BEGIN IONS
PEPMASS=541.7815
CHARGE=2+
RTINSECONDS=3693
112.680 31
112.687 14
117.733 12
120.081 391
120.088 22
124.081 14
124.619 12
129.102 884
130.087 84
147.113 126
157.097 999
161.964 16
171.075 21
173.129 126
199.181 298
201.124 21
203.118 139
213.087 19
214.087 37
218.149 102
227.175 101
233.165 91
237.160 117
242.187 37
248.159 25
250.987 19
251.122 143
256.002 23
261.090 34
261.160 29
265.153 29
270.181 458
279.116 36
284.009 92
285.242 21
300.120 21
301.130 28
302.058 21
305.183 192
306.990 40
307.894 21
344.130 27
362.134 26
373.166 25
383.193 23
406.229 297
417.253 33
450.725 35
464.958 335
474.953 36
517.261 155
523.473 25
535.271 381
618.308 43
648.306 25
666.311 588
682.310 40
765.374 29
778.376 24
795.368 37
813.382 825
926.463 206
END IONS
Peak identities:
mz,ion
147.113,y1+ +K
218.149,y2+ +A
305.183,y3+ +S
406.229,y4+ +T
535.271,y5+ +E
666.311,y6+ +M
813.382,y7+ +F
926.463,y8+ +L
157.097,b1+ +[Carbamyl]-L
270.181,b2+ +L
417.253,b3+ +F
778.376,b6+ +MET
130.087,y1-NH3+
201.124,y2-NH3+
517.261,y5-H2O+
648.306,y6-H2O+
795.368,y7-H2O+
129.102,a1+
242.187,a2+
233.165,internal-LF-CO
251.122,internal-FM-CO
261.090,internal-ME
261.160,internal-LF
279.116,internal-FM
120.081,imm. F
Candidates:
  [Carbamyl]-LLFMETSAK	weak, 50%
  [Carbamyl]-LIFMETSAK	weak, 50%
Mass alone cannot separate the I and L versions.

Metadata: Sample origin: Homo sapiens. Dissociation method: HCD.